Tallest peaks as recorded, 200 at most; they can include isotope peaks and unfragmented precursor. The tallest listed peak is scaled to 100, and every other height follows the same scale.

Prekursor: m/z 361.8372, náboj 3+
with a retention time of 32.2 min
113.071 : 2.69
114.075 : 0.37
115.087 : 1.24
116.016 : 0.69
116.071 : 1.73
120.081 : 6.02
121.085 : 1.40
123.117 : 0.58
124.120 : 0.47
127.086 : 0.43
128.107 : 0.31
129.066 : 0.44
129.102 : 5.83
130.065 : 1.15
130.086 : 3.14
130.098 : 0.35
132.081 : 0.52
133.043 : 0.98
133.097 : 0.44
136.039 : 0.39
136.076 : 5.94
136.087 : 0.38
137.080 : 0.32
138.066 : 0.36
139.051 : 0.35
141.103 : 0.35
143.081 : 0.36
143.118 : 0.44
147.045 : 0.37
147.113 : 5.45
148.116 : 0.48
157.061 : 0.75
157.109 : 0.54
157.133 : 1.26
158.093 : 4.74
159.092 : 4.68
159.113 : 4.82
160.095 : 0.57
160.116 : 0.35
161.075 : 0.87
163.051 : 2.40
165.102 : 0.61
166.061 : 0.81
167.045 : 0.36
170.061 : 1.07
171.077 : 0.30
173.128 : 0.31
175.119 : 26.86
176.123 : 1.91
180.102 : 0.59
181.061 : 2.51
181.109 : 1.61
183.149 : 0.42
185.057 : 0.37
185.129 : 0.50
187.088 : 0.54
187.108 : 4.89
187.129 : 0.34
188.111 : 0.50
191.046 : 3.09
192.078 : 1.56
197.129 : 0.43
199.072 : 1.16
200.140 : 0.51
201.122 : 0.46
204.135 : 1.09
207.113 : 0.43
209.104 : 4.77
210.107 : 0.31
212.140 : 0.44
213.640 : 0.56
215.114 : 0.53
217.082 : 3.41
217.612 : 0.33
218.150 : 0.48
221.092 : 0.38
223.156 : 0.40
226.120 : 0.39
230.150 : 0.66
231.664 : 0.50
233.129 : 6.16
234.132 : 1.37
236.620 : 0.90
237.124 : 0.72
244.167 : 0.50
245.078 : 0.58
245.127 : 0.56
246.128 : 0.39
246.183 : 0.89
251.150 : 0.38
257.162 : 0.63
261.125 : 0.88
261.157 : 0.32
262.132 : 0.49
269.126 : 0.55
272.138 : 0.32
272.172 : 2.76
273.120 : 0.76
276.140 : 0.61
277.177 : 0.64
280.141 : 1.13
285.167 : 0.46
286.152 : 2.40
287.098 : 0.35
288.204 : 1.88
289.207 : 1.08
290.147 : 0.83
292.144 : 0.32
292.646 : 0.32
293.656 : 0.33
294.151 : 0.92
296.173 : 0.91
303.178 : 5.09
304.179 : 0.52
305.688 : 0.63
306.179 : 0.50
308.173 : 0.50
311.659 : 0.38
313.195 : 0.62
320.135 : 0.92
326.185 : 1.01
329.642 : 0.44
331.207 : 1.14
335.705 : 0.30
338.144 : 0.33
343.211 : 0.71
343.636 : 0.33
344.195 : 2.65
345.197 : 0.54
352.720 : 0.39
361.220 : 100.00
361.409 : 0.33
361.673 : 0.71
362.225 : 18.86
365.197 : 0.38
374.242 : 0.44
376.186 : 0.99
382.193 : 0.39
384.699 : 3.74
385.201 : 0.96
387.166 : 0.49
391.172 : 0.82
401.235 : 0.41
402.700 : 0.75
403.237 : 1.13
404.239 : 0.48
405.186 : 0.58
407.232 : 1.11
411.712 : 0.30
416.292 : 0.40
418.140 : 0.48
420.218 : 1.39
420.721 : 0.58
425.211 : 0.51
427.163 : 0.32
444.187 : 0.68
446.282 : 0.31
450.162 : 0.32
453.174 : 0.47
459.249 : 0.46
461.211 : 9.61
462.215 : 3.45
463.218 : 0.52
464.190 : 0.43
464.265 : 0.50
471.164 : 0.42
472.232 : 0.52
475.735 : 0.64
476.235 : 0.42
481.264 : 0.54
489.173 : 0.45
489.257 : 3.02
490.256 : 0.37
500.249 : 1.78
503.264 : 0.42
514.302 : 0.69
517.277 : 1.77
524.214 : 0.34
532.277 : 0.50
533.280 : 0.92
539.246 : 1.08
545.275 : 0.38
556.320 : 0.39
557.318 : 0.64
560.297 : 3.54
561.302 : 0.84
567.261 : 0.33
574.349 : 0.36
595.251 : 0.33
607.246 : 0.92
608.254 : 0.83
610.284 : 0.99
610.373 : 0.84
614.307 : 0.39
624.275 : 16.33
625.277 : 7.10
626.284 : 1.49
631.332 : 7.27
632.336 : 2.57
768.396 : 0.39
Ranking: {"DEAHAAWQR": "99%"}
Backbone bonds with an ion: 7 of 8 | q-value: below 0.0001 | Measured neutral mass: 1082.490 Da | Order not shown by the fragments: D1-E2
Annotation:
175.119 → y1
303.178 → y2
489.257 → y3
560.297 → y4
631.332 → y5
768.396 → y6
384.699 → y6²⁺
420.218 → y7²⁺
245.078 → b2
453.174 → b4
524.214 → b5
595.251 → b6
157.109 → y1-H2O
158.093 → y1-NH3
285.167 → y2-H2O
286.152 → y2-NH3
472.232 → y3-NH3
236.620 → y3-NH3²⁺
272.138 → y4-NH3²⁺
614.307 → y5-NH3
376.186 → y6-NH3²⁺
475.735 → y8-H2O²⁺
217.082 → a2
280.141 → internal-AHA
320.135 → internal-EAH-H2O
338.144 → internal-EAH
159.092 → imm W
160.095 → imm W 13C
176.123 → y1 13C
304.179 → y2 13C
385.201 → y6²⁺ 13C
420.721 → y7²⁺ 13C
476.235 → y8-H2O²⁺ 13C
490.256 → y3 13C
561.302 → y4 13C
632.336 → y5 13C

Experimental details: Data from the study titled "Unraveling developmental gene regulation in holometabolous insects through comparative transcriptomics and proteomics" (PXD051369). Source species: Bombyx mori. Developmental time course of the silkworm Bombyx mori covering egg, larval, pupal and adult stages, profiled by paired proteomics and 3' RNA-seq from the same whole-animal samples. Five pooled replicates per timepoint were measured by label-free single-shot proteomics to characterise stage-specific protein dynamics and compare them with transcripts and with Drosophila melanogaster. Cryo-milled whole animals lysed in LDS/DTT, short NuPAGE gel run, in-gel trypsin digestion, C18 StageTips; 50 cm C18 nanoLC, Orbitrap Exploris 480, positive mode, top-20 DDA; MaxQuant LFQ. Sample details: material: whole animal; time: pupa, day 3 post-pupation; stage: pupa. Peptides were generated by digestion with trypsin. Mass spectrometer Orbitrap Exploris 480, fragmentation HCD.